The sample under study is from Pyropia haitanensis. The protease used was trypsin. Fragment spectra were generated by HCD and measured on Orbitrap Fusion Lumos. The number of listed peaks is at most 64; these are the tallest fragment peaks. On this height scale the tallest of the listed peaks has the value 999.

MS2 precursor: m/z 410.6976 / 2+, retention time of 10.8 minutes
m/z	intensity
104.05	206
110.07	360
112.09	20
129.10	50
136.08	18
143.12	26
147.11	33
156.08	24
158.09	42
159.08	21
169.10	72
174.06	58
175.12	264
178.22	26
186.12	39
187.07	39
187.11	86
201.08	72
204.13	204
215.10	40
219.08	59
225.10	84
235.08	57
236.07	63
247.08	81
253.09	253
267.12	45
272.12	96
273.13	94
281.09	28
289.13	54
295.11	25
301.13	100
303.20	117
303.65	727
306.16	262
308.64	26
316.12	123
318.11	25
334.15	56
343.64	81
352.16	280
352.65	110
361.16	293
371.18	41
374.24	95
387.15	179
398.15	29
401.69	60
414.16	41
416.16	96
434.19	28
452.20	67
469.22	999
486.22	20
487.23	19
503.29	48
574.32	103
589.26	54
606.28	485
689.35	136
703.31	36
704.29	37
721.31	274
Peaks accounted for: y1+ = 147.11, y2+ = 204.13, y3+ = 303.20, y4+ = 374.24, y5+ = 503.29, y6+ = 574.32, y7+ = 689.35, b2+ = 247.08, b3+ = 318.11, y1-H2O+ = 129.10, y2-H2O+ = 186.12, y2-NH3+ = 187.11, a2+ = 219.08, imm M = 104.05
Rank 1: MDAEAVGK
Chance of being right: 99%
Close rivals: none in contention
Intensity explained: 17%
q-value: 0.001
Stretches of unproven order: none